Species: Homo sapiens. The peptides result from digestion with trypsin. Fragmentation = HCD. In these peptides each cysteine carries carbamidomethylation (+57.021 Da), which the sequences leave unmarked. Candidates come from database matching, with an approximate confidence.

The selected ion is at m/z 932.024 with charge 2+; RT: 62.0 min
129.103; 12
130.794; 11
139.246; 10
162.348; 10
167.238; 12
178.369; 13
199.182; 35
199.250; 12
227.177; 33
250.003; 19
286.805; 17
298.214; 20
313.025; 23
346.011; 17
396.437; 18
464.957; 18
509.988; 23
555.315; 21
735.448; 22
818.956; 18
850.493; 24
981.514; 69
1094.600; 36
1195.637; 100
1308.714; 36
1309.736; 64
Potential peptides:
* LLAEQLTLMDAELFKK (90%)
Mods: none
Calculated monoisotopic mass: 1862.0223 Da
Explained intensity: 55%
Bond coverage: 7 of 15
From protein: Ral-GDS-related protein (RGL4, Q8IZJ4)
Taxon: Homo sapiens
Neutral mass: 1862.033 Da
Peaks accounted for:
1195.637: y10
981.514: y8
1308.714: y11
1094.600: y9
199.182: a2
227.177: b2
735.448: y6
555.315: b5
298.214: b3
129.103: y1-18